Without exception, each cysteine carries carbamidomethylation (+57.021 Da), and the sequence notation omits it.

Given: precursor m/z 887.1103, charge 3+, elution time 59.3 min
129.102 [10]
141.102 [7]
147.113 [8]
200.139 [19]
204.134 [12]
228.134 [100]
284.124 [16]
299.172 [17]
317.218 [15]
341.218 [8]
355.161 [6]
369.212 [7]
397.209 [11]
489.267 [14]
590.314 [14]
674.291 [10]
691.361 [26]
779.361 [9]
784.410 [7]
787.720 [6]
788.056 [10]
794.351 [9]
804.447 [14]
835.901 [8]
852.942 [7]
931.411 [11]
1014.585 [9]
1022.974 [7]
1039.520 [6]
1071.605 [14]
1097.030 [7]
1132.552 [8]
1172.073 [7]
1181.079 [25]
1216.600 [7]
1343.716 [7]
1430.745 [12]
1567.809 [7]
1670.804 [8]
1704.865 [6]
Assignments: 147.113 [y1]; 204.134 [y2]; 317.218 [y3]; 489.267 [y5]; 590.314 [y6]; 691.361 [y7]; 804.447 [y8]; 1014.585 [y10]; 1071.605 [y11]; 1343.716 [y14]; 1430.745 [y15]; 1567.809 [y16]; 784.410 [y16 2+]; 1704.865 [y17]; 852.942 [y17 2+]; 1039.520 [y20 2+]; 1097.030 [y21 2+]; 1132.552 [y22 2+]; 1181.079 [y23 2+]; 787.720 [y23 3+]; 1216.600 [y24 2+]; 228.134 [b2]; 299.172 [b3]; 129.102 [y1-H2O]; 200.139 [a2]; 284.124 [int. PAD]; 355.161 [int. APAD]; 397.209 [int. PADL]; 788.056 [y23 3+ M+1]
Interpretation: (carb)-ALAPADLMEHHSGSQGPLLTTGDLGK (prob. 0.99)
Mods: carbamylation on the N-terminus
Theoretical neutral mass: 2658.3072 Da
Explained intensity: 82%
Bond coverage: 18 of 25
Source protein: Mediator of RNA polymerase II transcription subunit 1 (MED1, Q15648)
Protein positions: 940-965
Measured neutral mass: 2658.309 Da

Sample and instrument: The sample was taken from Homo sapiens. The sample: clinical group: histologically normal; time: adult; material: CD4+ T cells; extract: basic reversed-phase peptide fractionation; method: basic reversed-phase fractionation, LTQ Orbitrap Elite; fraction: 24. Digest: trypsin. The spectra were recorded with HCD fragmentation.